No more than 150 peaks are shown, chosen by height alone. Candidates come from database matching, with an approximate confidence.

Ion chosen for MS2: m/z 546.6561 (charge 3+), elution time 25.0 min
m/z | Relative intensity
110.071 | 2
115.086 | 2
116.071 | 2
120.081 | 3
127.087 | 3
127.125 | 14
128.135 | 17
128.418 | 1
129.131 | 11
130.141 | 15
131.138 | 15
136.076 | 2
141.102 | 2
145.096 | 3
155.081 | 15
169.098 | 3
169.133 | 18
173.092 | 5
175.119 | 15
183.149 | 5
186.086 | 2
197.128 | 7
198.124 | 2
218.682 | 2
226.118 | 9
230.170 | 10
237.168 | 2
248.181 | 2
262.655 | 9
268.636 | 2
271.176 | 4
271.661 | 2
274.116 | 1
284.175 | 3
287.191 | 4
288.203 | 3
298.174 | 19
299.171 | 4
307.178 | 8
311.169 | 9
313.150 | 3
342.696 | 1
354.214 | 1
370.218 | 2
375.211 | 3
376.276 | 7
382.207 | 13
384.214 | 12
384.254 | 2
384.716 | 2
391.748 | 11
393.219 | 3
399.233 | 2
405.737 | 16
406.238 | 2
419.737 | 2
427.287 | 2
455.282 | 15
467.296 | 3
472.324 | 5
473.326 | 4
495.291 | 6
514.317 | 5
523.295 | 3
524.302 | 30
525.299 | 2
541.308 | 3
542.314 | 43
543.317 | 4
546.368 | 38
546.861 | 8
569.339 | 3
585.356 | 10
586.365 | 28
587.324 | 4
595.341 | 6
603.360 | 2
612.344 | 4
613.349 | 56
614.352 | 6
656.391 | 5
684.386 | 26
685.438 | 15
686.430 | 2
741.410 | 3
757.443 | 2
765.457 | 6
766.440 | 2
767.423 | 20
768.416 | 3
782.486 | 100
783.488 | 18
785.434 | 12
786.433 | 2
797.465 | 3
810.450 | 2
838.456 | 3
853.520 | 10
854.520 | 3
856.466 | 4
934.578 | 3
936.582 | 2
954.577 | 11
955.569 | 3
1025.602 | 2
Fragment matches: 175.12: y1 +R, 288.20: y2 +I, 472.32: y4 +AL, 586.37: y5 +N, 685.44: y6 +V, 782.49: y7 +P, 391.75: y7^2, 853.52: y8 +A, 954.58: y9 +T, 1025.60: y10 +A, 287.19: b1 +[TMT6plex]-G, 455.28: b3 +PA, 542.31: b4 +S, 613.35: b5 +A, 684.39: b6 +A, 785.43: b7 +T, 856.47: b8 +A, 271.18: y2-NH3, 384.25: y3-NH3, 569.34: y5-NH3, 765.46: y7-NH3, 524.30: b4-H2O, 595.34: b5-H2O, 767.42: b7-H2O, 838.46: b8-H2O, 427.29: a3, 514.32: a4, 585.36: a5, 656.39: a6, 757.44: a7, 141.10: internal PA-CO, 145.10: internal AT-CO, 155.08: internal AT-H2O, 169.10: internal PA, 169.13: internal PV-CO, 173.09: internal AT, 186.09: internal NA, 197.13: internal PV, 299.17: internal NAL, 311.17: internal PVN, 382.21: internal APVN, 495.29: internal PVNAL, 230.17: cleaved tag, 127.13: tag reporter, 128.14: tag reporter, 129.13: tag reporter, 130.14: tag reporter, 131.14: tag reporter, 543.32: b4+i, 614.35: b5+i, 783.49: y7+i, 786.43: b7+i, 854.52: y8+i
ID: [TMT6plex]-GPASAATAPVNALIR [0.99]
PTMs: a TMT 6/10/11-plex tag on the N-terminus
Formula: C69[13C]4H125N20[15N]O21
Mass error: +0.1 ppm
Bonds covered: 12 of 14
Neutral mass: 1636.946 Da
Residues the ladder does not order: P2-A3, A12-L13

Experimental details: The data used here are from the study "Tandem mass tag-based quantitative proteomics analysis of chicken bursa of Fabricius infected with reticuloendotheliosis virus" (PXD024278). The specimen is from Gallus gallus. enzyme=trypsin. Instrument and fragmentation method: Q Exactive Plus, HCD.